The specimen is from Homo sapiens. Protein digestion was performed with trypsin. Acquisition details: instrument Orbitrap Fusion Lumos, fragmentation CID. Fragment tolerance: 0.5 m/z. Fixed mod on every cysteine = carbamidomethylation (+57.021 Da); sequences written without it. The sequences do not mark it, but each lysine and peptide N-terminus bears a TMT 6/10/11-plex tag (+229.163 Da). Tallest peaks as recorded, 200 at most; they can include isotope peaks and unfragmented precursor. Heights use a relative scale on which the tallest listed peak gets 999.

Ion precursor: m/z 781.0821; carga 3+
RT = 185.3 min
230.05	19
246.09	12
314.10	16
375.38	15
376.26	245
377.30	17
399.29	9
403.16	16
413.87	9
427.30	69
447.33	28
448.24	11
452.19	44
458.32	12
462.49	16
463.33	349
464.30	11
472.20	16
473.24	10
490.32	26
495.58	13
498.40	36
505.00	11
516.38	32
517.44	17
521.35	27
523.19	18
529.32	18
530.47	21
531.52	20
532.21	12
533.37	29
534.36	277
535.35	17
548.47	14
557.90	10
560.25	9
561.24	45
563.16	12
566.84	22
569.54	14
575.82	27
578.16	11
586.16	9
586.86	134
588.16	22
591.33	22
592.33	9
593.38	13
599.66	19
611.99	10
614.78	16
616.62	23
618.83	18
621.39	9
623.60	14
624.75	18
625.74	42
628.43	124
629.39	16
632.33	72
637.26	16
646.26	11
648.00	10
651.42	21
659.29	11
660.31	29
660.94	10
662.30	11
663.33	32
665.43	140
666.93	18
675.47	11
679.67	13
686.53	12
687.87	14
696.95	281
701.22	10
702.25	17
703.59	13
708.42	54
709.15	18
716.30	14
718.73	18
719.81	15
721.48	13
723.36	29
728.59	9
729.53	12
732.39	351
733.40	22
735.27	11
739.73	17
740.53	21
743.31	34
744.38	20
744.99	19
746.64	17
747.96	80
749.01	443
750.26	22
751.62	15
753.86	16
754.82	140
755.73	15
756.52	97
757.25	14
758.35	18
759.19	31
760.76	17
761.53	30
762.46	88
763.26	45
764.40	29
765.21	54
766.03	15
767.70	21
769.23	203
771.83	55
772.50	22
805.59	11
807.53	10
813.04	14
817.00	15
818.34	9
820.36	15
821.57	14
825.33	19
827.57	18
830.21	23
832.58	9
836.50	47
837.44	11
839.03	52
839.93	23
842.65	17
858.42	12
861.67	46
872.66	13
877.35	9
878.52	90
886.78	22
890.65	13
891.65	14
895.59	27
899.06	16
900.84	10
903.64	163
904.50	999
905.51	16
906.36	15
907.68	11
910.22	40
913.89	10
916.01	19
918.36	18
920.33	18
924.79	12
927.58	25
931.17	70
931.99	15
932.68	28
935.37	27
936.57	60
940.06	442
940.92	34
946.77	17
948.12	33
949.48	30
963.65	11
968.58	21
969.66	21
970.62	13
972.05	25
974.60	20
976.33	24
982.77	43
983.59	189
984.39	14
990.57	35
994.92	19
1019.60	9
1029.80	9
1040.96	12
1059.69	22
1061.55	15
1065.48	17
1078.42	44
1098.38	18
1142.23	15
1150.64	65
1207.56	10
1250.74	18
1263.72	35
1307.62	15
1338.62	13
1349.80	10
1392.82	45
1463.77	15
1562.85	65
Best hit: DLAVQFSCIEAVNMASK (secure)
Mods: only the fixed ones
Formula: C96[13C]8H171N23[15N]2O31S2
Matched intensity: 51%
Backbone bonds with an ion: 13 of 16
Source protein: Origin recognition complex subunit 6 (ORC6, Q9Y5N6)
Taxon: Homo sapiens
Neutral mass: 2340.224 Da
Order taken from the database: D1-V4
Assigned peaks: {"376.26": "y1", "377.30": "y1 M+1", "463.33": "y2", "464.30": "y2 M+1", "516.38": "y3-H2O", "534.36": "y3", "535.35": "y3 M+1", "566.84": "b8-H2O++", "575.82": "b8++", "628.43": "b4", "629.39": "b4 M+1", "632.33": "b9++", "665.43": "y4", "696.95": "b10++", "732.39": "b11++", "756.52": "b5", "761.53": "y5-H2O", "762.46": "y5-NH3", "839.03": "b13++", "878.52": "y6", "903.64": "b6", "904.50": "b14++", "940.06": "b15++", "949.48": "y7", "983.59": "b16++", "990.57": "b7", "1150.64": "b8", "1263.72": "b9", "1392.82": "b10", "1562.85": "b12"}